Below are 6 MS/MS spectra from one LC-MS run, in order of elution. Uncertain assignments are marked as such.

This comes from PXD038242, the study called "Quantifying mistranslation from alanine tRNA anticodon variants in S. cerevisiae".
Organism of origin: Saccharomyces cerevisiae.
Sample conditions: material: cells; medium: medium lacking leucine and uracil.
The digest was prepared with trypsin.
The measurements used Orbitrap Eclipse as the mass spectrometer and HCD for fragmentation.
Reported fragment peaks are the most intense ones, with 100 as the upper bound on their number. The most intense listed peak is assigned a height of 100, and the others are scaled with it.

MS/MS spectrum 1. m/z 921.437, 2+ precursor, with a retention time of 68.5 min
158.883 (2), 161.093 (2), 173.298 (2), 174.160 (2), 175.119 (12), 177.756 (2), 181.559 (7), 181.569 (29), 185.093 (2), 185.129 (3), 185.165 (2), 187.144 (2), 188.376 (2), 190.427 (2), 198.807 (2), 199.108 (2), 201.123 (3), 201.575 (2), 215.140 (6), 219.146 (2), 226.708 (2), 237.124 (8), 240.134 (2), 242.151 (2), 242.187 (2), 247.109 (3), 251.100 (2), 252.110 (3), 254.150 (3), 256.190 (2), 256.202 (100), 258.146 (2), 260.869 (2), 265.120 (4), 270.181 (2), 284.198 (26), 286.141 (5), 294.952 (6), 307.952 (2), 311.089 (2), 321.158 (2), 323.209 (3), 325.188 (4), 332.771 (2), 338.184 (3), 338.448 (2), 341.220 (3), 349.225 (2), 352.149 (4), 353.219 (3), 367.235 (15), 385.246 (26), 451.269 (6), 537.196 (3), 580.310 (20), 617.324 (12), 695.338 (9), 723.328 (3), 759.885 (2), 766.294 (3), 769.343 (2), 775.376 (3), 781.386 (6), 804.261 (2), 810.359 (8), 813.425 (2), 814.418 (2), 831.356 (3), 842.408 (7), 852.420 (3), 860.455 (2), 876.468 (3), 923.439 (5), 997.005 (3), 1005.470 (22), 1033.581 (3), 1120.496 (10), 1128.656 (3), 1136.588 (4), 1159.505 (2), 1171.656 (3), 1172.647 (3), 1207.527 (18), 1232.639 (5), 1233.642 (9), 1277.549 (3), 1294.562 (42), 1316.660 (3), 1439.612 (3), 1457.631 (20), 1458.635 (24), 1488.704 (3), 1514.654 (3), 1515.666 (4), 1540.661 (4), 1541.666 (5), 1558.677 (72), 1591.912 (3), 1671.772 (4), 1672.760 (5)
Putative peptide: K[Acetyl]ITYSSDYFDELYR (secure)
Matched peaks:
- 175.12: y(1)
- 187.14: internal IT-CO
- 215.14: internal IT
- 237.12: internal TY-CO
- 247.11: internal TY-H2O
- 256.20: a(2)
- 265.12: internal TY
- 284.20: b(2)
- 321.16: y(2)-NH3
- 338.18: y(2)
- 352.15: internal TYS
- 367.24: b(3)-H2O
- 385.25: b(3)
- 451.27: y(3)
- 580.31: y(4)
- 695.34: y(5)
- 842.41: y(6)
- 1005.47: y(7)
- 1120.50: y(8)
- 1207.53: y(9)
- 1294.56: y(10)
- 1439.61: y(11)-H2O
- 1457.63: y(11)
- 1458.64: y(11) isotope
- 1540.66: y(12)-H2O
- 1541.67: y(12)-H2O isotope
- 1558.68: y(12)
- 1671.77: y(13)

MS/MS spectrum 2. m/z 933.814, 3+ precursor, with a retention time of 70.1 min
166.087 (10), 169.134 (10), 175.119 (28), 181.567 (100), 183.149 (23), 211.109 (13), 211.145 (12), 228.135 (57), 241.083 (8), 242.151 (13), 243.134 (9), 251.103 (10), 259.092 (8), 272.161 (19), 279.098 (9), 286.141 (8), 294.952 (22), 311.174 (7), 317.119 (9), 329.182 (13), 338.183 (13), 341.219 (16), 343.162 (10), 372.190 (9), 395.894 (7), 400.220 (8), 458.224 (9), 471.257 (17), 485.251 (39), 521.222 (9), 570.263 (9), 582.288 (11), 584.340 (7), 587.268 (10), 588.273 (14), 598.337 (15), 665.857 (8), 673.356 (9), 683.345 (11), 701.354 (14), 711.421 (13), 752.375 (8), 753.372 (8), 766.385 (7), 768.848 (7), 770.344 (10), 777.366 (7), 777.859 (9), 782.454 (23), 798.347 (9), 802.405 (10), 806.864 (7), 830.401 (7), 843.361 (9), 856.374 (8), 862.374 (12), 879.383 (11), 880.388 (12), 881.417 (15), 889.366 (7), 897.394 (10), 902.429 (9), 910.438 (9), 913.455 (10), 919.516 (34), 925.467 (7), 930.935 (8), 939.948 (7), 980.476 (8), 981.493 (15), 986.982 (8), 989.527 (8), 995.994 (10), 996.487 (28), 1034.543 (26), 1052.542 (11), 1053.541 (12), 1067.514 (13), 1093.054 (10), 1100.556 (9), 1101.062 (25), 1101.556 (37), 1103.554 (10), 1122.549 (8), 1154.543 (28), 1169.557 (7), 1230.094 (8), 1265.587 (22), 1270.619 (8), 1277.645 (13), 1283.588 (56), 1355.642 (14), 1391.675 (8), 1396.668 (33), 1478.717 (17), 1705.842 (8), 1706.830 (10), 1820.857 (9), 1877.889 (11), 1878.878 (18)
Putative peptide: VQLSGNPILGDGK[Carbamyl]SDNQNHALIFYR (favoured)
Matched peaks:
- 175.12: y(1)
- 211.11: b(2)-NH3
- 228.14: b(2)
- 286.14: internal LGD
- 311.17: internal QLS-H2O
- 329.18: internal QLS
- 338.18: y(2)
- 341.22: b(3)
- 343.16: internal LGDG
- 372.19: internal LSGN
- 485.25: y(3)
- 582.29: b(6)-NH3
- 598.34: y(4)
- 711.42: y(5)
- 782.45: y(6)
- 902.43: y(15)-NH3++
- 919.52: y(7)
- 930.94: y(16)-NH3++
- 986.98: y(17)-H2O++
- 995.99: y(17)++
- 1052.54: y(18)++
- 1101.06: y(19)++
- 1101.56: b(21)++
- 1277.65: y(23)-H2O++
- 1705.84: y(14)
- 1820.86: y(15)
- 1877.89: y(16)
- 1878.88: y(16) isotope

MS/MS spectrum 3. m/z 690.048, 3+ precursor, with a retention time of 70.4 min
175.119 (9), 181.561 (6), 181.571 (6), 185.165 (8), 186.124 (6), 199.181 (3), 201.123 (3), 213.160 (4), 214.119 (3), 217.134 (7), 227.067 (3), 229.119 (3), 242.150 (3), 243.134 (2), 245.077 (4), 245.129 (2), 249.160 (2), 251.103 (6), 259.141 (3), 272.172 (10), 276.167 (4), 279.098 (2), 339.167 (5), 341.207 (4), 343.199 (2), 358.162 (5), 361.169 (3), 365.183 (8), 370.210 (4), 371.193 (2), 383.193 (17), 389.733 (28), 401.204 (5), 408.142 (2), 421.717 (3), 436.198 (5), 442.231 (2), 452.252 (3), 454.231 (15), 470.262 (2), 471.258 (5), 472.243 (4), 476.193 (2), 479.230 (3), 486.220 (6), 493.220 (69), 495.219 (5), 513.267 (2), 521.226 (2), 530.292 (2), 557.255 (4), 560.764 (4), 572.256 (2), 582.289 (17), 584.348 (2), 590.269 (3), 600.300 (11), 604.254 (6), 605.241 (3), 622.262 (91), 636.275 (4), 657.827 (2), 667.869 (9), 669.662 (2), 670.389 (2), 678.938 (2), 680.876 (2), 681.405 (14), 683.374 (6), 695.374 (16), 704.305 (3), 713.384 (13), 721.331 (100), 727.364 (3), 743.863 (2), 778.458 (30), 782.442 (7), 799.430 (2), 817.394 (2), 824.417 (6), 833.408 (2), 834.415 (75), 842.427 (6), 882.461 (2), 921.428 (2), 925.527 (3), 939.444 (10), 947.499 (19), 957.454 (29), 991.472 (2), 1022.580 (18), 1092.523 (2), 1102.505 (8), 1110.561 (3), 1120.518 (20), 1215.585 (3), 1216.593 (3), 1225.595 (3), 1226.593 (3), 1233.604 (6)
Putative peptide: NVEK[Acetyl]K[Acetyl]VYTPFPPAQLPR (probable)
Matched peaks:
- 175.12: y(1)
- 186.12: a(2)
- 214.12: b(2)
- 272.17: y(2)
- 341.21: y(6)++
- 389.73: y(7)++
- 513.27: b(4)
- 584.35: y(5)
- 681.41: y(6)
- 683.37: b(5)
- 778.46: y(7)
- 782.44: b(6)
- 925.53: y(8)
- 1022.58: y(9)

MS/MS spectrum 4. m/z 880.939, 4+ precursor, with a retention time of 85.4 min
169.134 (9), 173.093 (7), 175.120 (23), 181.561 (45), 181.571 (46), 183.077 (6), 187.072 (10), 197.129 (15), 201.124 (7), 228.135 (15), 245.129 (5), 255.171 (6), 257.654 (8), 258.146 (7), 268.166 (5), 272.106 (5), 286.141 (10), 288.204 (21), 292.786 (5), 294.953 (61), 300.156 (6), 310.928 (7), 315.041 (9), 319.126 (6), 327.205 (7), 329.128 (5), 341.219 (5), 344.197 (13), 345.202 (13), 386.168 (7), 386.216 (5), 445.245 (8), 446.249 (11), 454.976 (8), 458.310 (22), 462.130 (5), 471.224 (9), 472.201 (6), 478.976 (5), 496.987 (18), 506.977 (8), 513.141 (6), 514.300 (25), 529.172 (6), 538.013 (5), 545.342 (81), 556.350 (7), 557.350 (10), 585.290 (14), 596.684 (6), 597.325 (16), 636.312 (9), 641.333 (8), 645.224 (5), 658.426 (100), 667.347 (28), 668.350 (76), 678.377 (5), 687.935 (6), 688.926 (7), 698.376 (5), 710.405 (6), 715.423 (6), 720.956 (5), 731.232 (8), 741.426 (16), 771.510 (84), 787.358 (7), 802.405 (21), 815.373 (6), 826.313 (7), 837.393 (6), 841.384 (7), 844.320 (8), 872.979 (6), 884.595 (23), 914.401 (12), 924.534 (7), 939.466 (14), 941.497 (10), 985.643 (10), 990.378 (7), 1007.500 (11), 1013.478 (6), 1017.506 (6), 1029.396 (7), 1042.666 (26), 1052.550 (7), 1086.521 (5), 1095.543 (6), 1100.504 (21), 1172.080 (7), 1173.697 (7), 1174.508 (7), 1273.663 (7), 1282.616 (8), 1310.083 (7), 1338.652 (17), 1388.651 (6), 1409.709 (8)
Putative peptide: EAEGC[Carbamidomethyl]DSLQGFQITHSLGGGTGSGMGTLLISK[Acetyl]IR isolated at M+1 (probable)
Matched peaks:
- 173.09: a(2)
- 175.12: y(1)
- 183.08: b(2)-H2O
- 228.14: internal LGG
- 258.15: internal SLG
- 288.20: y(2)
- 458.31: y(3)
- 462.13: internal EGC[Carbamidomethyl]D
- 529.17: b(5)-H2O
- 545.34: y(4)
- 658.43: y(5)
- 731.23: b(7)-H2O
- 771.51: y(6)
- 844.32: b(8)-H2O
- 884.60: y(7)
- 985.64: y(8)
- 990.38: b(9)
- 1029.40: b(10)-H2O
- 1042.67: y(9)
- 1173.70: y(10)

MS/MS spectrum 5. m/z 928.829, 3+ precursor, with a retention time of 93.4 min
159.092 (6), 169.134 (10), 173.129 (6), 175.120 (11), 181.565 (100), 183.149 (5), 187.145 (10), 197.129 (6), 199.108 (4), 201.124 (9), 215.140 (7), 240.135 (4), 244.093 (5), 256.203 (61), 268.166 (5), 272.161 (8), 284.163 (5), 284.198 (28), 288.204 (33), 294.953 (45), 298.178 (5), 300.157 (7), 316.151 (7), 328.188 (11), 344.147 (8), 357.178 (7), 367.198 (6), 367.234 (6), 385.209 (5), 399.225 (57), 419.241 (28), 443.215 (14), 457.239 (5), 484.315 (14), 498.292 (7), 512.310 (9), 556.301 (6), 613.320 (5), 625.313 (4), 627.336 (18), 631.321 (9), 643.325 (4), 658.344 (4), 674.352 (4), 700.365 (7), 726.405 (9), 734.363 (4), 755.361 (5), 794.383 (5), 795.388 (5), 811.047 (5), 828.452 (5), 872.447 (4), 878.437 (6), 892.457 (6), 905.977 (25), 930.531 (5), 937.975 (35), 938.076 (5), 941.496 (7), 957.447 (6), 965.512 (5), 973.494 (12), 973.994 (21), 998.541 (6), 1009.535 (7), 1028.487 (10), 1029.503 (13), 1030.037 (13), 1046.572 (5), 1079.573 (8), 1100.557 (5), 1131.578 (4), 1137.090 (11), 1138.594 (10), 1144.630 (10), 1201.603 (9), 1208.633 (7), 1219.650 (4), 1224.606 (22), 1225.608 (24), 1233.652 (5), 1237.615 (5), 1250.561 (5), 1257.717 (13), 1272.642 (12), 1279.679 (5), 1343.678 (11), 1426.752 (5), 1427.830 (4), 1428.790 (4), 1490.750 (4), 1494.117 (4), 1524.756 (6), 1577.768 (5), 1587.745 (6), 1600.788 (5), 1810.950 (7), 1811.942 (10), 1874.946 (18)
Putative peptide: K[Acetyl]IDIDVLAPLSSFAATAHK[Acetyl]M[Oxidation]ATDIR (probable)
Matched peaks:
- 175.12: y(1)
- 256.20: a(2)
- 284.20: b(2)
- 288.20: y(2)
- 298.18: internal PLS
- 328.19: internal IDV
- 344.15: internal DID
- 385.21: internal PLSS
- 399.23: b(3)
- 443.22: internal DIDV
- 484.32: a(4)
- 512.31: b(4)
- 627.34: b(5)
- 726.41: b(6)
- 892.46: y(7)
- 905.98: y(17)-CH4SO++
- 937.98: y(17)++
- 941.50: y(18)-CH4SO++
- 973.49: y(18)++
- 973.99: y(18)++ isotope
- 1030.04: y(19)++
- 1079.57: y(20)++
- 1100.56: y(9)
- 1137.09: y(21)++
- 1201.60: y(10)
- 1272.64: y(11)
- 1279.68: y(12)-CH4SO
- 1343.68: y(12)
- 1426.75: y(13)-CH4SO
- 1490.75: y(13)
- 1577.77: y(14)
- 1810.95: y(17)-CH4SO
- 1811.94: y(17)-CH4SO isotope
- 1874.95: y(17)

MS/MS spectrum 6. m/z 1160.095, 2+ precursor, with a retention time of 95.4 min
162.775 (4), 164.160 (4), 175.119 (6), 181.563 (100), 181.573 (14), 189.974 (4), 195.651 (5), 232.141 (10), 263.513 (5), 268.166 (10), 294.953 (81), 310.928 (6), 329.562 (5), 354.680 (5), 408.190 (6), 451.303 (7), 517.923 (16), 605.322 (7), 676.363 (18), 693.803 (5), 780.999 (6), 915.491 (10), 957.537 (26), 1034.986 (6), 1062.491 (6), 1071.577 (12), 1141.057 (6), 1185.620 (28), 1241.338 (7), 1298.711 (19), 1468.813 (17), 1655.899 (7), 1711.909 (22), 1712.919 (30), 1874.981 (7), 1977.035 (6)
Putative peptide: EAAATYGWK[Carbamyl]LNNPAIALMWR (probable)
Matched peaks:
- 175.12: y(1)
- 605.32: y(4)
- 676.36: y(5)
- 957.54: y(8)
- 1071.58: y(9)
- 1185.62: y(10)
- 1298.71: y(11)
- 1655.90: y(13)
- 1712.92: y(14)
- 1977.04: y(16)